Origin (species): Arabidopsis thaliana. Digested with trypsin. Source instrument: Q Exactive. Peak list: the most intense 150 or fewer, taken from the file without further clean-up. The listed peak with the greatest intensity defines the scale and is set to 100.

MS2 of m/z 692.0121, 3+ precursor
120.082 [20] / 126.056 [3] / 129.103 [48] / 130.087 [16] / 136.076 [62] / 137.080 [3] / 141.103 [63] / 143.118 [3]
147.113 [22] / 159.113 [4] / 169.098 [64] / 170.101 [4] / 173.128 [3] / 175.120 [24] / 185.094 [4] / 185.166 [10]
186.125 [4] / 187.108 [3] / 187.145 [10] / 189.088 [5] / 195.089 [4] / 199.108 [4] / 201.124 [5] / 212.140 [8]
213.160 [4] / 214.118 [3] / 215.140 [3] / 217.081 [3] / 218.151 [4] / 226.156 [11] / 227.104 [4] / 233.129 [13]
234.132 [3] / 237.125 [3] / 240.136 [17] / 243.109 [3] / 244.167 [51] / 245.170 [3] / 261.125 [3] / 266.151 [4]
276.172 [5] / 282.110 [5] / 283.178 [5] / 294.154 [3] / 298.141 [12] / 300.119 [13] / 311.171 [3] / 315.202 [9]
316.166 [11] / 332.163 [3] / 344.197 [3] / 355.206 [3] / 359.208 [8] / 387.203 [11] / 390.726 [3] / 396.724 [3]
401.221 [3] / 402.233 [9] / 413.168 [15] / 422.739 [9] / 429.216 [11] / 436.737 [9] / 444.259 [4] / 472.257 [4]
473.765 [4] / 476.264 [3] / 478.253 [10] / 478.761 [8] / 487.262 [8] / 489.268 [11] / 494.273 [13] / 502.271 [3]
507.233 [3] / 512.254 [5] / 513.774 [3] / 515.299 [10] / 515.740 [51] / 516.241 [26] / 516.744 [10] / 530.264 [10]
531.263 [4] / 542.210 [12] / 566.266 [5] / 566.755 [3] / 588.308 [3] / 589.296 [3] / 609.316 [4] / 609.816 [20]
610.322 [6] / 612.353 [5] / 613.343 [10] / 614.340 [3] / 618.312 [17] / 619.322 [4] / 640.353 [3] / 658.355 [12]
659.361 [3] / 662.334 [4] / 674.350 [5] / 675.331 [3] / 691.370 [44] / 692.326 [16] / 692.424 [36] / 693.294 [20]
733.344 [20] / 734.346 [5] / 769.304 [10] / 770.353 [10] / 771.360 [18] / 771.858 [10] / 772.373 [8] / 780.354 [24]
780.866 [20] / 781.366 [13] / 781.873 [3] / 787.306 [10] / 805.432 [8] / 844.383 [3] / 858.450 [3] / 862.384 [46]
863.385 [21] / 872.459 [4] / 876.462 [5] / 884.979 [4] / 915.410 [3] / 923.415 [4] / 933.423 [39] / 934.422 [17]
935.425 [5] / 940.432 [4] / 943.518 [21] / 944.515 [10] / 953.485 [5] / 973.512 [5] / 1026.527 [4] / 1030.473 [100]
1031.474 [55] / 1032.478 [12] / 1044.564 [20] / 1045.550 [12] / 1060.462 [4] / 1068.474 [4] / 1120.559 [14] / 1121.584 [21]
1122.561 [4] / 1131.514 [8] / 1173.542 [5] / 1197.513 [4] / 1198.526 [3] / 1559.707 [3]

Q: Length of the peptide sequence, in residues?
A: The peptide is 20 residues long.

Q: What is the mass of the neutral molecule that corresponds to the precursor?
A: (m/z − 1.00728) × 3 = 2073.014 Da.

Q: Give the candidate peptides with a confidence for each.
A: APAFKPPAYTPAEDESSAPK
Estimated probability: 0.99

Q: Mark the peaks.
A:
m/z 120.082: imm F
m/z 129.103: y(1)-H2O
m/z 130.087: y(1)-NH3
m/z 136.076: imm Y
m/z 137.080: imm Y isotope
m/z 141.103: a(2)
m/z 147.113: y(1)
m/z 169.098: b(2)
m/z 170.101: b(2) isotope
m/z 189.088: internal ES-CO
m/z 199.108: internal TP
m/z 212.140: a(3)
m/z 217.081: internal ES
m/z 226.156: y(2)-H2O
m/z 240.136: b(3)
m/z 244.167: y(2)
m/z 245.170: y(2) isotope
m/z 266.151: internal PPA
m/z 276.172: internal FK
m/z 298.141: internal PAE
m/z 315.202: y(3)
m/z 316.166: internal PAF
m/z 332.163: internal PAY
m/z 355.206: b(7)++
m/z 359.208: a(4)
m/z 387.203: b(4)
m/z 390.726: b(8)++
m/z 402.233: y(4)
m/z 413.168: internal PAED
m/z 429.216: internal PPAY
m/z 444.259: internal PAFK
m/z 472.257: b(9)++
m/z 489.268: y(5)
m/z 507.233: y(10)-NH3++
m/z 513.774: b(10)-H2O++
m/z 515.299: b(5)
m/z 515.740: y(10)++
m/z 516.241: y(10)++ isotope
m/z 516.744: y(10)++ 2nd isotope
m/z 530.264: internal PPAYT
m/z 531.263: internal PPAYT isotope
m/z 542.210: internal PAEDE
m/z 566.266: y(11)++
m/z 612.353: b(6)
m/z 618.312: y(6)
m/z 662.334: b(13)-H2O++
m/z 733.344: y(7)
m/z 734.346: y(7) isotope
m/z 771.360: y(15)-H2O++
m/z 771.858: y(15)-H2O++ isotope
m/z 780.354: y(15)++
m/z 844.383: y(8)-H2O
m/z 862.384: y(8)
m/z 863.385: y(8) isotope
m/z 915.410: y(9)-H2O
m/z 933.423: y(9)
m/z 934.422: y(9) isotope
m/z 935.425: y(9) 2nd isotope
m/z 943.518: b(9)
m/z 944.515: b(9) isotope
m/z 953.485: y(18)++
m/z 1026.527: b(10)-H2O
m/z 1030.473: y(10)
m/z 1031.474: y(10) isotope
m/z 1032.478: y(10) 2nd isotope
m/z 1044.564: b(10)
m/z 1131.514: y(11)
m/z 1559.707: y(15)

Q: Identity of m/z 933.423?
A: The ion y(9) gives the peak at m/z 933.423; it corresponds to the last 9 residues (AEDESSAPK), charge 1+.